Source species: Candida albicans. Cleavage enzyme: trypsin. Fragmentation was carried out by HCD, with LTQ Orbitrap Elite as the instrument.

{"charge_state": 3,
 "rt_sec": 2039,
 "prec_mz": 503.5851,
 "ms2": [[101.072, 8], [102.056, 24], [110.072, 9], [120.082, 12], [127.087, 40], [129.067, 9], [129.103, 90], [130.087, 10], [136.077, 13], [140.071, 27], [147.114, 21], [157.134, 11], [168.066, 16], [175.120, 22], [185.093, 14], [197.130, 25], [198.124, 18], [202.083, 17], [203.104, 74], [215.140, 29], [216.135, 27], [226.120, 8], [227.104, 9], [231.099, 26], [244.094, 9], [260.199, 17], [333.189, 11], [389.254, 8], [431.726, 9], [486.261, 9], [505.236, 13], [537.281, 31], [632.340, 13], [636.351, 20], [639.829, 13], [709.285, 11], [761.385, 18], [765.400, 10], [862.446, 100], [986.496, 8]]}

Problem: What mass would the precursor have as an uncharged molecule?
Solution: Using (m/z − 1.00728) × 3, the mass is 1507.733 Da.

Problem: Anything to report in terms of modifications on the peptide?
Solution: No reportable modification.

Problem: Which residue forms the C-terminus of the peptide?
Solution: R = arginine.

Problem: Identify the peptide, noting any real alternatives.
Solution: TESNSKPEVGFTGR (confident)

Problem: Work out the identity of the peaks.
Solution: y8 862.446, a2 203.104, y5 537.281, b2 231.099, E immonium 102.056, y1 175.120, y6 636.351, y12²⁺ 639.829, F immonium 120.082, y3 333.189, y7 765.400, y8²⁺ 431.726